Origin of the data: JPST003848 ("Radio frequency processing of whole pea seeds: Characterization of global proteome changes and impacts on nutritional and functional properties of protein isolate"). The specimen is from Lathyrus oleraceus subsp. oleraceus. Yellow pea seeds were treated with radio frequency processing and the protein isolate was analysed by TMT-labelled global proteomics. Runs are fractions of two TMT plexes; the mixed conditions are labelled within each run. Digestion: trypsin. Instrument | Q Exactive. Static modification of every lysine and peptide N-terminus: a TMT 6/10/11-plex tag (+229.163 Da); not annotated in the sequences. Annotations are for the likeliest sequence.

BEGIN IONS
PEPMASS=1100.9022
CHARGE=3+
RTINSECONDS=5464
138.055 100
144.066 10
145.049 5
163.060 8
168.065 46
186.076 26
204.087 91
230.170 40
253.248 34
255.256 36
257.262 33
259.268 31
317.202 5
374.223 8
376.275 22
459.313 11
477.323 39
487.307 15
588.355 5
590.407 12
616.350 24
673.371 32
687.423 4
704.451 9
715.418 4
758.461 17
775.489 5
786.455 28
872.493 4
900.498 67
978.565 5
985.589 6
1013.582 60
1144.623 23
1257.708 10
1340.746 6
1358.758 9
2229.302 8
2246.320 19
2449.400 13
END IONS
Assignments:
m/z 376.275: y1
m/z 477.323: y2
m/z 590.407: y3
m/z 704.451: y4
m/z 775.489: y5
m/z 317.202: b1
m/z 374.223: b2
m/z 487.307: b3
m/z 616.350: b4
m/z 673.371: b5
m/z 786.455: b6
m/z 900.498: b7
m/z 1013.582: b8
m/z 1144.623: b9
m/z 1257.708: b10
m/z 1358.758: b11
m/z 687.423: y4-NH3
m/z 758.461: y5-NH3
m/z 1340.746: b11-H2O
m/z 459.313: a3
m/z 588.355: a4
m/z 985.589: a8
m/z 138.055: HexNAc fragment
m/z 144.066: HexNAc fragment
m/z 168.065: HexNAc-2H2O
m/z 186.076: HexNAc-H2O
m/z 204.087: HexNAc
m/z 2246.320: Y0
m/z 2449.400: Y1
m/z 230.170: intact tag
Leading candidate: SGLEGLNLMLTLAN[Glycan:HexNAc2Hex4]ITK - 0.90
PTMs: an N-glycan of composition HexNAc2Hex4 on N14
Molecular formula: C134[13C]8H244N24[15N]2O59S
Calculated mass: 3299.6822 Da
Bonds covered: 16 of 16
Protein: p54 protein (p54, O49927)
Measured neutral mass: 3299.685 Da